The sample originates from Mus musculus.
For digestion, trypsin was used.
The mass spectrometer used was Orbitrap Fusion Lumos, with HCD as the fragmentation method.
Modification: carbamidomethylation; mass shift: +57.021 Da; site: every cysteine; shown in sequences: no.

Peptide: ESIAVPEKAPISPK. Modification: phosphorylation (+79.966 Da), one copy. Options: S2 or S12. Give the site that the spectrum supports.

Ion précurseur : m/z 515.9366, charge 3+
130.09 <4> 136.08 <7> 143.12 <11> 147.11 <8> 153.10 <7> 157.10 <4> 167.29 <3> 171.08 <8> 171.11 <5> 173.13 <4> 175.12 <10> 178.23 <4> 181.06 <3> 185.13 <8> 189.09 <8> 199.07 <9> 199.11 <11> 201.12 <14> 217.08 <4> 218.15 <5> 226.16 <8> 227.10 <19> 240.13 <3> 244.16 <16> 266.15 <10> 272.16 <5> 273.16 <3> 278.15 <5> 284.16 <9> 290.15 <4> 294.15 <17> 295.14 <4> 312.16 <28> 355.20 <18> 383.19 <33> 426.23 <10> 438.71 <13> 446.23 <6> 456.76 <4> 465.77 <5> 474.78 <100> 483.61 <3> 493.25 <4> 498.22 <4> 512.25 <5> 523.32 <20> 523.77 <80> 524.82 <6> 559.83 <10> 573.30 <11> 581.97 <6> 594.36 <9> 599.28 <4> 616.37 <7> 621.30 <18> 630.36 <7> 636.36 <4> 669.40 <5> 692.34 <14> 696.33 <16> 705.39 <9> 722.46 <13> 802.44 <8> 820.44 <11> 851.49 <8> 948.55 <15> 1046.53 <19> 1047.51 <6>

When tested against y9^2+ at 523.77, y5 at 621.30 and y9 at 1046.53, the placement at S12 holds and the placement at S2 does not. S12 carries the modification: ESIAVPEKAPIS(+79.97)PK.

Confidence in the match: 0.99
Fragment assignments:
130.09,y1-NH3
143.12,internal AV-CO
147.11,y1
157.10,y3-H3PO4^2+
171.11,internal AV
173.13,internal SI-CO
185.13,internal IA
189.09,a2
199.07,b2-H2O
199.11,internal PE-CO
201.12,internal SI
217.08,b2
226.16,y2-H2O
227.10,internal PE
244.16,y2
272.16,internal SIA
312.16,b3-H2O
355.20,internal PEK
383.19,b4-H2O
426.23,internal PEKA
474.78,y9-H3PO4^2+
523.32,y5-H3PO4
523.77,y9^2+
559.83,y11-H3PO4^2+
573.30,y10^2+
594.36,y6-H3PO4
616.37,y12-H3PO4^2+
621.30,y5
692.34,y6
722.46,y7-H3PO4
820.44,y7
851.49,y8-H3PO4
948.55,y9-H3PO4
1046.53,y9